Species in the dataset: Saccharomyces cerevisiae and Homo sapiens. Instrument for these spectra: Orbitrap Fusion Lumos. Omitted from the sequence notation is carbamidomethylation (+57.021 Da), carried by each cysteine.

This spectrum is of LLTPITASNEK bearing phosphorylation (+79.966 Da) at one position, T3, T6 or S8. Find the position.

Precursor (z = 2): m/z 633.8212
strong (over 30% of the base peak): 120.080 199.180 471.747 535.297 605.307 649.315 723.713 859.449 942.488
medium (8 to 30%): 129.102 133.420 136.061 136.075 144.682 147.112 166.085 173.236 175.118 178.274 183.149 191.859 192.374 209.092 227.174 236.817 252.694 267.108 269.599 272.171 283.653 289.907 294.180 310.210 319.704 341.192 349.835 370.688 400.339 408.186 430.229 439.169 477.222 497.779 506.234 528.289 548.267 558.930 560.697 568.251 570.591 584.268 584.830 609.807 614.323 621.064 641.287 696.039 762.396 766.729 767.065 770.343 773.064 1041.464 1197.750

The site is T3: LLT(+79.97)PITASNEK. T3 fits b3 at 408.186, y6 at 649.315 and y7 at 762.396; the alternative, T6, fails to. Judged by b3 at 408.186, y6 at 649.315 and y7 at 762.396, the fit is to T3 and not to S8.

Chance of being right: 0.99
What each peak is:
mz,ion
859.449,y8
471.747,y9-H3PO4++
199.180,a2
942.488,y9-H3PO4
649.315,y6
528.289,y10-H3PO4++
129.102,y1-H2O
227.174,b2
310.210,b3-H3PO4
584.830,p-H3PO4++
408.186,b3
762.396,y7
430.229,y8++
548.267,y5
477.222,y4
147.112,y1